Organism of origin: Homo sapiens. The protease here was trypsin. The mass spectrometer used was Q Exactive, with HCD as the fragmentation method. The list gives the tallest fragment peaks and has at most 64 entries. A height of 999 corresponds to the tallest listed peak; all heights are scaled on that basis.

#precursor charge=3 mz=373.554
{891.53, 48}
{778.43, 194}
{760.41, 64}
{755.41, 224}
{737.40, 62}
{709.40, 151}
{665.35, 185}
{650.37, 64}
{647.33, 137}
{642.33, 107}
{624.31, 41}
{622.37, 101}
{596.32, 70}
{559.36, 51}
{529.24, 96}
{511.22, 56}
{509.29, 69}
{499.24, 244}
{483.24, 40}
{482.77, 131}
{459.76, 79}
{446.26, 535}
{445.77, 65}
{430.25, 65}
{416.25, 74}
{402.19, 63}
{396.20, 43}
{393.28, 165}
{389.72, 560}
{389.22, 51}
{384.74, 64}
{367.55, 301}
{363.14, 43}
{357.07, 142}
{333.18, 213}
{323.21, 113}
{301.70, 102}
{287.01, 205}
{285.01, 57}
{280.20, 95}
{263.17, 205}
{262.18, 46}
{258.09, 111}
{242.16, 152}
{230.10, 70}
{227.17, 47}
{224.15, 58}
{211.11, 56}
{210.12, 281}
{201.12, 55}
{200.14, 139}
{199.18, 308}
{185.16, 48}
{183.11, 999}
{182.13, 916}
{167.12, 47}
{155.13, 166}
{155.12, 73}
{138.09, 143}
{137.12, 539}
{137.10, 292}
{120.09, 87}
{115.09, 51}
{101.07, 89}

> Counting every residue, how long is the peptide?
Number of residues: 9.

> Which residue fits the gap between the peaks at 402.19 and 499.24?
The interval measures 97.05 and matches proline (P), residue mass 97.05.

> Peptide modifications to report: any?
Yes. The peptide carries the following: a heavy SILAC label on R5, carbamidomethylation on C7 and a heavy SILAC label on K9.

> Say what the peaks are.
{"a(1)": 101.07, "y(1)-H2O": 137.12, "y(1)": 155.13, "a(2)": 200.14, "b(2)-H2O": 210.12, "b(2)-NH3": 211.11, "y(2)-H2O": 224.15, "y(2)": 242.16, "b(5)-H2O(2+)": 301.70, "b(3)-H2O": 323.21, "y(5)(2+)": 333.18, "p-H2O(3+)": 367.55, "y(6)(2+)": 389.72, "int LIR(+10)": 393.28, "y(3)": 402.19, "b(7)-H2O(2+)": 430.25, "y(7)(2+)": 446.26, "b(8)(2+)": 482.77, "y(4)": 499.24, "y(5)": 665.35, "y(6)": 778.43, "y(7)": 891.53}

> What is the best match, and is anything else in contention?
QVLIR(+10)PC(cam)SK(+8)
Assignment confidence: secure

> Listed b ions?
b8.

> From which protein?
Small ribosomal subunit protein uS8 (RPS15A, P62244), residues 24 to 32.

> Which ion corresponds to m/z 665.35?
Peak m/z 665.35 -> y(5): the last 5 residues (RPCSK), charge 1+.